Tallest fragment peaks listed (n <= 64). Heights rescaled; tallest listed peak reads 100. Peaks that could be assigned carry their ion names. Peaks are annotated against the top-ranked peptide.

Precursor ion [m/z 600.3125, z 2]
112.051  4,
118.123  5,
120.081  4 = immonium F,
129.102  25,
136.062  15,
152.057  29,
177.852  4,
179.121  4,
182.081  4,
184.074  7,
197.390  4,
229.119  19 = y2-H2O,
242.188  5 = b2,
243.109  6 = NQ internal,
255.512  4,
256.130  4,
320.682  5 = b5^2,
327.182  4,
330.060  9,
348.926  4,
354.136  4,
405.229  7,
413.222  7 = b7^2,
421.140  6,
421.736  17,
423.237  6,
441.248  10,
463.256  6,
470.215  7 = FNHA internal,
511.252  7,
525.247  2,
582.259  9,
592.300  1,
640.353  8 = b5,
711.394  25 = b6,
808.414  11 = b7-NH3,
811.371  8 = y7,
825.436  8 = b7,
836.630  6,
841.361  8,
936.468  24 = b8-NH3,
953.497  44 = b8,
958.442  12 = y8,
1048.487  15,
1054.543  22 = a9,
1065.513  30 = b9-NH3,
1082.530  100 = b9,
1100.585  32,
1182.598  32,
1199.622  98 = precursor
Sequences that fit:
1. KLFNHANQEV	firm, 99%
Modified residues: none; Elemental formula: C53H82N16O16; Mass error: +0.8 ppm; Intensity explained: 60%; Bond coverage: 7 of 9; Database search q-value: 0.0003; Protein's organism: Homo sapiens; Precursor neutral mass: 1198.610 Da

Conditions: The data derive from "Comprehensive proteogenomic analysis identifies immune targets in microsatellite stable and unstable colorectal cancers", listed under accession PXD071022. Biological source: Homo sapiens. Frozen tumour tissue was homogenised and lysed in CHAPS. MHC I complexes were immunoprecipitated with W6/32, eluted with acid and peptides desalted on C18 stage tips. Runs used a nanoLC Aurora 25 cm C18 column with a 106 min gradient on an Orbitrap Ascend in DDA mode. Experimental condition: material: primary tumor tissue (rectum); clinical group: rectum adenocarcinoma; extract: HLA class I peptides (W6/32 immunoprecipitation). Peptides analyzed as is, no protease digest. For these measurements the instrument was Orbitrap Ascend.